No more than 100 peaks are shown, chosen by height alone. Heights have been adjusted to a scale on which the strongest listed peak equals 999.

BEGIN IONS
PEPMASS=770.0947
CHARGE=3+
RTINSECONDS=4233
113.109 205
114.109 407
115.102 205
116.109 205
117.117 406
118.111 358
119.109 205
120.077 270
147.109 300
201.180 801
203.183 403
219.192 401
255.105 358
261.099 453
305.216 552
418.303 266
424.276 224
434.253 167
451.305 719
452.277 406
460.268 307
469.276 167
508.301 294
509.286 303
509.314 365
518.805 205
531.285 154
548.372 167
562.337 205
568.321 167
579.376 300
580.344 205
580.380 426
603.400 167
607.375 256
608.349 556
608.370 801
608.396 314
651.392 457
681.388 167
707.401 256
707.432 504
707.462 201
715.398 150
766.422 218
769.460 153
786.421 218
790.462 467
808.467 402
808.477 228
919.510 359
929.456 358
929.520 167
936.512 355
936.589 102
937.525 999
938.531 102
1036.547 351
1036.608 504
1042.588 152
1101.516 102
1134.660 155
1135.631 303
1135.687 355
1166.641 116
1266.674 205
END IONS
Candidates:
* [+304.2054]-FGVVTEVVMIYDAEK[+304.2054], probability 99%
Mods: an iTRAQ 8-plex tag on the N-terminus and an iTRAQ 8-plex tag on K15
Explained intensity: 40%
Bond coverage: 10 of 14
Protein match: DAZ associated protein 1 (Dazap1, A0A8I6ANV1)
Protein positions: 166-180
Organism: Rattus norvegicus
Measured neutral mass: 2307.262 Da
Ion assignments: 113.109 = tag reporter, 114.109 = tag reporter, 115.102 = tag reporter, 116.109 = tag reporter, 117.117 = tag reporter, 118.111 = tag reporter, 119.109 = tag reporter, 424.276 = a1, 452.277 = b1, 562.337 = y2-H2O, 580.380 = a3, 608.370 = b3, 651.392 = y3, 707.432 = b4, 766.422 = y4, 790.462 = b5-H2O, 808.477 = b5, 919.510 = b6-H2O, 937.525 = b6, 938.531 = b6 M+1, 1036.608 = b7, 1042.588 = y6, 1135.687 = b8

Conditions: The sample material stems from Rattus norvegicus. Proteolysis was carried out with trypsin. MS instrument: TripleTOF 5600.